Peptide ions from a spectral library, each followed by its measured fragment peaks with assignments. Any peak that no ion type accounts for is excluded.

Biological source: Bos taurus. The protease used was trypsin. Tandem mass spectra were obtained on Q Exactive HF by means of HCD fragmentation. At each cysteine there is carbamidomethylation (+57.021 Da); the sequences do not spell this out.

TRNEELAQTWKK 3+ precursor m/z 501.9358
147.113 57 y1
241.131 14 b2-NH3
275.206 11 y2
315.647 11 b5++
562.338 29 y4
602.291 14 a5
630.285 100 b5
673.362 17 y5-NH3
690.392 19 y5
743.369 39 b6
744.399 84 y6-NH3
761.439 30 y6
814.408 20 b7
874.506 12 y7
Confidence in the match: very high, 99%

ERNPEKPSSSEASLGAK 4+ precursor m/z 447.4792
147.113 59 y1
200.139 8 y2-H2O
218.150 100 y2
275.171 29 y3
388.254 13 y4
475.287 32 y5
546.322 27 y6
626.291 19 b5
754.391 12 b6
Confidence in the match: very high, 99%

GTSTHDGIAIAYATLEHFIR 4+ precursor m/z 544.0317
175.119 80 y1
288.201 40 y2
493.778 33 y8++
572.326 37 y4
656.262 36 b7
701.374 100 y5
769.344 41 b8
814.452 56 y6
840.383 88 b9
915.494 57 y7
986.542 42 y8
Confidence in the match: very high, 99%

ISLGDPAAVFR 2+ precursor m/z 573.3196
143.118 2 int(LG-CO)
171.113 4 int(LG)
173.128 32 a2
175.119 10 y1
183.113 10 b2-H2O
201.123 37 b2
258.147 3 int(SLG)
286.140 12 int(LGD)
296.197 9 b3-H2O
322.188 6 y2
330.697 5 y6++
373.171 8 int(SLGD)
421.259 4 y3
492.296 6 y4
563.327 6 y5
660.383 100 y6
775.400 7 y7
832.429 31 y8
945.520 13 y9
1032.554 14 y10
Confidence in the match: very high, 99%